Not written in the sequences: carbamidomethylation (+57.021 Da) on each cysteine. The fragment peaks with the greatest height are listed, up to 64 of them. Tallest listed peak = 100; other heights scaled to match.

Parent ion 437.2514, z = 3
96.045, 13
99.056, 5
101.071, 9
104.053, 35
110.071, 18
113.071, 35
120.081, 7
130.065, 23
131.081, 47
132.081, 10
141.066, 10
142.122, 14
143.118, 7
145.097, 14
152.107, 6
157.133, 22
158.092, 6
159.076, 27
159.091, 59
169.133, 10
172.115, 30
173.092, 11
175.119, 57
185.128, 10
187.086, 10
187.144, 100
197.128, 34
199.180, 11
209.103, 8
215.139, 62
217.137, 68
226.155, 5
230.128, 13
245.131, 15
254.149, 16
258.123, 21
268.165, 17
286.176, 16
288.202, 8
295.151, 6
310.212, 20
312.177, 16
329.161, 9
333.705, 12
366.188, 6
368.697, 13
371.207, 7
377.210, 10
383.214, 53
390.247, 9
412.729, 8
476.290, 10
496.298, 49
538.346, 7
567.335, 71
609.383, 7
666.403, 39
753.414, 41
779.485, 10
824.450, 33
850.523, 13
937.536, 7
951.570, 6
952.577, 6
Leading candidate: GTLTLAWAIAHR - high
Modified residues: none; Formula: C60H96N18O15; Theoretical neutral mass: 1308.7303 Da; Mass error: +1.6 ppm; Share of listed intensity explained: 64%; Observed mass: 1308.732 Da; Stretches of unproven order: G1-T2, L3-T4
Peak assignments: imm H at 110.071 | a2 at 131.081 | b2-18 at 141.066 | internal-LA-28 at 157.133 | y1-17 at 158.092 | b2 at 159.076 | imm W at 159.091 | y1 at 175.119 | internal-LA at 185.128 | internal-TL-28 at 187.144 | internal-TL-18 at 197.128 | internal-AH at 209.103 | internal-TL at 215.139 | internal-AW-28 at 230.128 | b3-18 at 254.149 | internal-AW at 258.123 | internal-TLA-18 at 268.165 | internal-TLA at 286.176 | y2-17 at 295.151 | y2 at 312.177 | internal-AWA at 329.161 | y3-17 at 366.188 | y6-17^2 at 368.697 | internal-LAW at 371.207 | y6^2 at 377.210 | y3 at 383.214 | y7^2 at 412.729 | y4 at 496.298 | y5 at 567.335 | y6 at 753.414 | y7 at 824.450 | y8 at 937.536

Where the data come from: Enzyme: trypsin. Instrument = Q Exactive; fragmentation = HCD.